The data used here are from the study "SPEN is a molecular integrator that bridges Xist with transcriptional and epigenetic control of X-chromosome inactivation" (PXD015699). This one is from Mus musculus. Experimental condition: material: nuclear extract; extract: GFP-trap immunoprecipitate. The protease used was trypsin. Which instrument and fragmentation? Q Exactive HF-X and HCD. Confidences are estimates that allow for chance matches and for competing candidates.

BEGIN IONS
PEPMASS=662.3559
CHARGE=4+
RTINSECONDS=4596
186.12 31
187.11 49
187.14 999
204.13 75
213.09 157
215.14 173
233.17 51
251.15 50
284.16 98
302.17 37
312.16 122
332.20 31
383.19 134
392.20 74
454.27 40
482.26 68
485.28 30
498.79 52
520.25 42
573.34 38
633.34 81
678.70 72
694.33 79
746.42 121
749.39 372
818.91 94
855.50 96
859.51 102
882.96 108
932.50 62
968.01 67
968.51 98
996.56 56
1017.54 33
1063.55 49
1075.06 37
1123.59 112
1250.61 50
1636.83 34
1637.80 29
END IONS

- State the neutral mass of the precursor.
  First m/z − 1.00728, then × 4: 2645.394 Da.

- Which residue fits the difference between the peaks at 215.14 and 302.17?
  The residue matching the gap of 87.03 is serine (S), residue mass 87.03.

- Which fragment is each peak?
  204.13 (y2 +GK), 392.20 (y4 +GM), 520.25 (y5 +Q), 633.34 (y6 +L), 746.42 (y7 +L), 859.51 (y8 +L), 996.56 (y9 +H), 498.79 (y9^2+), 1636.83 (y15), 818.91 (y15^2+), 882.96 (y16^2+ +K), 932.50 (y17^2+ +V), 968.01 (y18^2+ +A), 1017.54 (y19^2+ +V), 678.70 (y19^3+), 1075.06 (y20^2+ +D), 1123.59 (y21^2+ +P), 749.39 (y21^3+), 215.14 (b2 +TI), 302.17 (b3 +S), 186.12 (y2-H2O), 187.11 (y2-NH3), 284.16 (b3-H2O), 187.14 (a2), 213.09 (internal-PD), 251.15 (internal-HL), 312.16 (internal-VPD), 383.19 (internal-PDVA), 482.26 (internal-PDVAV), 968.51 (y18^2+ isotope)

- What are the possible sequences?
  1. TISVPDVAVKGEFSGYHLLLQGMGK - 99%

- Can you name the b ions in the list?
  b2 and b3.

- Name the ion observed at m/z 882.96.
  m/z 882.96 is labelled y16^2+, which refers to the last 16 residues (KGEFSGYHLLLQGMGK), charge 2+.

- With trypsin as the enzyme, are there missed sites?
  Missed after K10; count 1.

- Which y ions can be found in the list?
  y2, y4, y5, y6, y7, y8, y9, y15, y16, y17, y18, y19, y20 and y21.